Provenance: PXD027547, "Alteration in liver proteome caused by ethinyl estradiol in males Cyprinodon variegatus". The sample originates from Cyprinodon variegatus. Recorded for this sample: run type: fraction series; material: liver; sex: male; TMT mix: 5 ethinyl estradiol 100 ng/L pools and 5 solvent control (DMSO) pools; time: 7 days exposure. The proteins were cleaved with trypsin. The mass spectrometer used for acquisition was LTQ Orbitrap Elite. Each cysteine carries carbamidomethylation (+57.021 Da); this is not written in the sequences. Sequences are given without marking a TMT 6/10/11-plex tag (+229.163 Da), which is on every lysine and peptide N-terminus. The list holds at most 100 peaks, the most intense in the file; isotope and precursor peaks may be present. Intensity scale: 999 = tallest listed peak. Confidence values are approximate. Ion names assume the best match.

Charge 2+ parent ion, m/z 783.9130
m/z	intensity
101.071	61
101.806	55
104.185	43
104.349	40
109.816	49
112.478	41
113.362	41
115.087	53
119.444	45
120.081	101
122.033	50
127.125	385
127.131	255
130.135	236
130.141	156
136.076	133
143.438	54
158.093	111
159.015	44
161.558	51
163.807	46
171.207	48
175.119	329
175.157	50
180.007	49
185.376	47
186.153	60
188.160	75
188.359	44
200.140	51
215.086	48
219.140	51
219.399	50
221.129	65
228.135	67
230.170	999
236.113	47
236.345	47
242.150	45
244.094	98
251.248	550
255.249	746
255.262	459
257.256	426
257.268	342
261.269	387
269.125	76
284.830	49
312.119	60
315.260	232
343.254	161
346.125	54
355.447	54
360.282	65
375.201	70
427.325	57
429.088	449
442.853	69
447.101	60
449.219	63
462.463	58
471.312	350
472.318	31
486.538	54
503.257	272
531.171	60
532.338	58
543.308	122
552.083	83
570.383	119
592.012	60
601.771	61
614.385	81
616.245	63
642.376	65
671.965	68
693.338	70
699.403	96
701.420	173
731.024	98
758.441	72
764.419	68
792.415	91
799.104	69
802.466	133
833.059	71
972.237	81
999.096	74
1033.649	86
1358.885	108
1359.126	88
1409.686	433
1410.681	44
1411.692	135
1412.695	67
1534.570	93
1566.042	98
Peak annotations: {"175.119": "y1 +R", "375.201": "y3 +AE", "503.257": "y4 +Q", "343.254": "b1 +I", "471.312": "b2 +Q", "570.383": "b3 +V", "701.420": "b4 +M", "802.466": "b5 +T", "158.093": "y1-NH3", "315.260": "a1", "101.071": "imm. Q", "120.081": "imm. F", "230.170": "tag ion", "127.125": "reporter", "127.131": "reporter", "130.135": "reporter", "130.141": "reporter", "472.318": "b2 isotope"}
Candidate peptides:
  IQVMTFDQAER: 0.99
Modified residues: only the fixed ones
Molecular formula: C65[13C]4H112N17[15N]O21S
Bonds covered: 8 of 10
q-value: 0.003
Protein match: Catalase (A0A3Q2EEA2)
Protein positions: 281-291
Organism: Cyprinodon variegatus
Cleavage: one end was not made by the enzyme